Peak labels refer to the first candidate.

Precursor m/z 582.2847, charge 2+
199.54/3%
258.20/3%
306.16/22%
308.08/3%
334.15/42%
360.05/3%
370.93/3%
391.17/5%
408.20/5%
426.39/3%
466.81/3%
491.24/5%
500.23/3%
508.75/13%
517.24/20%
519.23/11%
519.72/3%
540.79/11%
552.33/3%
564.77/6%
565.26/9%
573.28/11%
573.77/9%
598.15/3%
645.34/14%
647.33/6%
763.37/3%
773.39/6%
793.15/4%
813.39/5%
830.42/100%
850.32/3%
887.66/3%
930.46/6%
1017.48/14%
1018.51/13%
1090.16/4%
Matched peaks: a2 306.16, b2 334.15, b3 391.17, a4 491.24, y8-17^2 500.23, y8^2 508.75, y4 517.24, b4 519.23, prec-18^2 573.28, prec-17^2 573.77, y5 645.34, b5 647.33, y6 773.39, y7-17 813.39, y7 830.42, b7 930.46, b8 1017.48
Candidate peptides:
#1 FWGQKPWSQ | 0.99
Modified residues: none; Theoretical neutral mass: 1162.5560 Da; Precursor error: -1.0 ppm; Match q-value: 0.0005; Source protein: Heterogeneous nuclear ribonucleoprotein U (HNRNPU, Q00839); Position in protein: 810-818; Observed mass: 1162.555 Da

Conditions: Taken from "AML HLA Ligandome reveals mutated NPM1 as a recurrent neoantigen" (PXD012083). The biological material was derived from Homo sapiens. Recorded for this sample: material: peripheral blood mononuclear cells; clinical group: acute myeloid leukemia; extract: HLA-bound peptides (immunoprecipitation). Note that the peptides were measured with no protease digestion. Tandem mass spectra were obtained by CID.